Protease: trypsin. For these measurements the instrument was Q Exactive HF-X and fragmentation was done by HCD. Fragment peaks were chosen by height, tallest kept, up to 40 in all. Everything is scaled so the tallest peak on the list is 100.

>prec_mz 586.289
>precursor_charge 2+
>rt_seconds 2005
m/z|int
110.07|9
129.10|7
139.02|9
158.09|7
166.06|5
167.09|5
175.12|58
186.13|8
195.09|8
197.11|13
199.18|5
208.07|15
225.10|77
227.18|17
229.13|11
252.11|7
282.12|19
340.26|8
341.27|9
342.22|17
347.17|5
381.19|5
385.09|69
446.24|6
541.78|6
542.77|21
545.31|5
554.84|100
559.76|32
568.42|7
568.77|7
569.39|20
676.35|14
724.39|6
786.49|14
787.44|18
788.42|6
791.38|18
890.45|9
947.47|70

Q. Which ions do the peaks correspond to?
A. 175.12: y1 +R, 347.17: y3 +GD, 446.24: y4 +V, 545.31: y5 +V, 676.35: y6 +M, 791.38: y7 +D, 890.45: y8 +V, 947.47: y9 +G, 542.77: y10²⁺ +H, 225.10: b2 +SH, 282.12: b3 +G, 381.19: b4 +V, 158.09: y1-NH3, 197.11: a2, 167.09: internal-HG-CO, 195.09: internal-HG, 110.07: imm(H)

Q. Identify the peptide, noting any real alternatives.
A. SHGVDMVVGDR, secure, 99%

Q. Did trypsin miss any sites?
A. It has none.

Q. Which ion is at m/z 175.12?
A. Peak m/z 175.12 -> y1: the last residue (R), charge 1+.